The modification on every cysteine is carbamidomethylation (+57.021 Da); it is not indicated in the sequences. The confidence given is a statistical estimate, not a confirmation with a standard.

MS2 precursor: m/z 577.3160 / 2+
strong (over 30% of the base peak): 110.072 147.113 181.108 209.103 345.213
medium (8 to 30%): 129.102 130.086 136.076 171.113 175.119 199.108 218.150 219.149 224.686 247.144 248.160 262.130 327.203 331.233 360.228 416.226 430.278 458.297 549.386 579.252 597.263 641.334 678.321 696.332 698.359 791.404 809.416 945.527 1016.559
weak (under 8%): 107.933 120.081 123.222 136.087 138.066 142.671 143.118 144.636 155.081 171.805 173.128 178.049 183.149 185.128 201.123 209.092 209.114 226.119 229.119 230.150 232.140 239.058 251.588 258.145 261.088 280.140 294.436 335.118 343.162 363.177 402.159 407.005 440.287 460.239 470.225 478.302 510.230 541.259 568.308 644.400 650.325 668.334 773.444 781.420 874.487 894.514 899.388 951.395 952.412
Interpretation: HAATESVLPTK
Estimated probability: 0.99
Calculated mass: 1152.6139 Da | Explained intensity: 68% | Bonds covered: 10 of 10 | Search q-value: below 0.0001 | Order not fixed by the main ion series: none
Ions assigned: 345.213 = y3, 110.072 = immonium H, 209.103 = b2, 181.108 = a2, 147.113 = y1, 945.527 = y9, 678.321 = b7-H2O, 696.332 = b7, 129.102 = y1-H2O, 130.086 = y1-NH3, 248.160 = y2, 199.108 = internal-PT, 809.416 = b8, 458.297 = y4, 1016.559 = y10, 579.252 = b6-H2O, 327.203 = y3-H2O, 262.130 = b3-H2O, 597.263 = b6, 171.113 = internal-PT-CO, 791.404 = b8-H2O, 280.140 = b3, 230.150 = y2-H2O, 668.334 = a7, 363.177 = b4-H2O, 781.420 = a8, 644.400 = y6, 568.308 = prec-H2O++, 510.230 = b5, 874.487 = y8, 440.287 = y4-H2O, 773.444 = y7

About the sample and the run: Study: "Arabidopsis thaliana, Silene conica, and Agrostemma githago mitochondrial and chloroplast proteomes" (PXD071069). Sample conditions: organism: Arabidopsis thaliana; strain: Col-0; material: purified chloroplasts from rosette leaves; time: about 9 weeks after sowing; medium: potting mix, short day (10 h light); extract: PreOmics iST lysis, S-trap tryptic digest. Digestion of the proteins employed trypsin. Setup: Q Exactive HF, HCD.